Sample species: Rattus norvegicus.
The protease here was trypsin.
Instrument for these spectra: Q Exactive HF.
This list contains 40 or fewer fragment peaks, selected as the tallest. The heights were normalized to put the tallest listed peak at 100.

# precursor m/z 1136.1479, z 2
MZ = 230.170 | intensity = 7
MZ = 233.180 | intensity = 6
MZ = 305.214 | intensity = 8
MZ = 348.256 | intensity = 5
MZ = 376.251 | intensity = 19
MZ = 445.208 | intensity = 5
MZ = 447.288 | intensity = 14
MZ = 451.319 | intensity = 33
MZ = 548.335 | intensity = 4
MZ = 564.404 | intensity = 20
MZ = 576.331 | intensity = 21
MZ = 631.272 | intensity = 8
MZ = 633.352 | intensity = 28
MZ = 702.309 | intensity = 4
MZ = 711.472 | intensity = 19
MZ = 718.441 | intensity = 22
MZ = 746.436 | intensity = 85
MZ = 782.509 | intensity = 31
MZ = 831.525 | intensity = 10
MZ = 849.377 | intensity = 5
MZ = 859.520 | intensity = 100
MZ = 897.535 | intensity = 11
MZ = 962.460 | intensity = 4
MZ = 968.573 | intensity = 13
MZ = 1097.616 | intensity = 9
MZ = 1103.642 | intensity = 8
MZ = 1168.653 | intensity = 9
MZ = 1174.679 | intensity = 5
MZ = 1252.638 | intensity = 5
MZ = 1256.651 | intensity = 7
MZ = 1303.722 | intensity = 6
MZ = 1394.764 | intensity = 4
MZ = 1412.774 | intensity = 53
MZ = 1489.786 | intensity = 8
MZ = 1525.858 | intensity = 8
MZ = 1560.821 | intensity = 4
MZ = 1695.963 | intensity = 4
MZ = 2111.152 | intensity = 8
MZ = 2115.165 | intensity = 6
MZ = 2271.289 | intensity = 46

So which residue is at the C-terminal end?
K = lysine.

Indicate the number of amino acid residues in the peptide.
It contains 16 residues.

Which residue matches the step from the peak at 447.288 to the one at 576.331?
It works out to 129.043, which fits glutamate (E) (residue mass 129.043).

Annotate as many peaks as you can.
* 451.32 = y1
* 564.40 = y2
* 711.47 = y3
* 782.51 = y4
* 897.54 = y5
* 968.57 = y6
* 1097.62 = y7
* 1168.65 = y8
* 1412.77 = y10
* 1525.86 = y11
* 1695.96 = y13
* 376.25 = b1
* 447.29 = b2
* 576.33 = b3
* 633.35 = b4
* 746.44 = b5
* 859.52 = b6
* 1103.64 = b8
* 1174.68 = b9
* 1303.72 = b10
* 1489.79 = b12
* 1560.82 = b13
* 1394.76 = y10-H2O
* 348.26 = a1
* 548.34 = a3
* 718.44 = a5
* 831.53 = a6
* 2271.29 = prec
* 445.21 = internal-PFAE
* 631.27 = internal-PFAEAD
* 305.21 = whole tag

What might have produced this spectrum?
  [TMTpro]-AAEGLLPFAEADAFLK[TMTpro] - 0.99

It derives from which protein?
MAP7 domain-containing protein 1 (Map7d1, A0A8I5ZM56), residues 821 to 836.

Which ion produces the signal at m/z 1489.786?
mz=1489.786; ion=b12; description=the first 12 residues (AAEGLLPFAEAD), charge 1+

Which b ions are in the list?
b1, b2, b3, b4, b5, b6, b8, b9, b10, b12 and b13.